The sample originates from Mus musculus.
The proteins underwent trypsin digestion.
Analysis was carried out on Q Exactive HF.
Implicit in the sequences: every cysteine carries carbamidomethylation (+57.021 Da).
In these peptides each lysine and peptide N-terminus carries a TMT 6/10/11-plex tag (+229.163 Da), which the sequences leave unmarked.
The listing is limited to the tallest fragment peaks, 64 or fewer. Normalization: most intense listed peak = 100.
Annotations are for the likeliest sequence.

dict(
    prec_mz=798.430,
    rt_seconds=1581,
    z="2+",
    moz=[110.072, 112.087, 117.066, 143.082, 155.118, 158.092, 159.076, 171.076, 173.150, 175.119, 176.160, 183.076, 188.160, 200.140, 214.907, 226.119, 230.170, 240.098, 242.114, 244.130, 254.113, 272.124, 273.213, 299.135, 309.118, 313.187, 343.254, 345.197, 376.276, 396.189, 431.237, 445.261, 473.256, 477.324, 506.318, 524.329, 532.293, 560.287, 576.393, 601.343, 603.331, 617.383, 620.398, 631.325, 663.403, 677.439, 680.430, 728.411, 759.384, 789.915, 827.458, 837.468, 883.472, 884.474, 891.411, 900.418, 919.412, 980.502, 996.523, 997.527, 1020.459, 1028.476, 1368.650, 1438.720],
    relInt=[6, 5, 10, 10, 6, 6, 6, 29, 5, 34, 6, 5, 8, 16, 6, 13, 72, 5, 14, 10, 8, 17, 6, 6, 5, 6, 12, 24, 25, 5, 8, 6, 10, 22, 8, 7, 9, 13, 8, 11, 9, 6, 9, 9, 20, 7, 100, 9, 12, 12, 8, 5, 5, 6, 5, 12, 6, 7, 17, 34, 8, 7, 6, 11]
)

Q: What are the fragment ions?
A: 230.17 (intact tag), 345.20 (b_1), 376.28 (y_1), 445.26 (a_2), 473.26 (b_2), 477.32 (y_2), 532.29 (a_3), 560.29 (b_3), 576.39 (y_3), 603.33 (a_4), 631.33 (b_4), 677.44 (y_4), 759.38 (b_5), 789.92 (precursor-NH3^2), 837.47 (y_5), 919.41 (b_6), 1020.46 (b_7)

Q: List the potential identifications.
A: DQSAQCTVTK
Confidence: 99%

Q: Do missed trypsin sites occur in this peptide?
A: No.

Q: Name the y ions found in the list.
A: y1, y2, y3, y4 and y5.